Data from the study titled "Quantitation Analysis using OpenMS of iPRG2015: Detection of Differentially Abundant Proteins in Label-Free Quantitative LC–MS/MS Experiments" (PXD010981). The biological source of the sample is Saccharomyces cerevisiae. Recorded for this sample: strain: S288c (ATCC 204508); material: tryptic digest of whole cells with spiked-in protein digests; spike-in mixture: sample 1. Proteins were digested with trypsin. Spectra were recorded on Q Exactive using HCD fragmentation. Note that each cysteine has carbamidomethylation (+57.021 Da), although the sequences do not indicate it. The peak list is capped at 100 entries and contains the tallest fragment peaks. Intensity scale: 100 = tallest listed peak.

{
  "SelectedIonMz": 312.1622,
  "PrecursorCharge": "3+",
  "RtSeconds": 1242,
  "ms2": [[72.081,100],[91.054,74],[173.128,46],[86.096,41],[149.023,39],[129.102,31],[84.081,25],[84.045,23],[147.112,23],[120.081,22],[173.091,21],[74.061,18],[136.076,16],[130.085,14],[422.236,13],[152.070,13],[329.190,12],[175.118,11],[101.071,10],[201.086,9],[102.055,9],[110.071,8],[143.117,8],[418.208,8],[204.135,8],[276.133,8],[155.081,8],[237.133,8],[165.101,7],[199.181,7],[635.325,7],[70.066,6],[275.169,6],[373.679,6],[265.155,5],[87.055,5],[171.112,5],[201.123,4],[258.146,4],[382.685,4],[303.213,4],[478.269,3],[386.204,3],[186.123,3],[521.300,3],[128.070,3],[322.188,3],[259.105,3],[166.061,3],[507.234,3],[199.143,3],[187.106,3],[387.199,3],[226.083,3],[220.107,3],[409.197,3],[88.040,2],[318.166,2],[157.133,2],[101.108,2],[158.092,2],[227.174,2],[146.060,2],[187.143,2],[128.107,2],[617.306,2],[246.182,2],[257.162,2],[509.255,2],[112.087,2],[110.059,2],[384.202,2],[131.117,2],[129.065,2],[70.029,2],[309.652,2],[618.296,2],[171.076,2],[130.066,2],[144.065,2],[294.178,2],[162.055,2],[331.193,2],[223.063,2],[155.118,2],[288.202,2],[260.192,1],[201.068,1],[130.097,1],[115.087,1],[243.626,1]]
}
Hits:
#1 VASSAVMNR (prob. 40%)
#2 VMRTENGK (prob. 10%)
#3 none of these (prob. 50%)
The evidence is split between these peptides.
Ion assignments, assuming the first: immonium V at 72.081 | y1 at 175.118 | a2 at 143.117 | y8++ at 418.208 | y7-H2O++ at 373.679 | immonium N at 87.055 | b2 at 171.112 | b3 at 258.146 | y7++ at 382.685 | y8-H2O++ at 409.197 | y1-NH3 at 158.092 | immonium R-NH3 at 112.087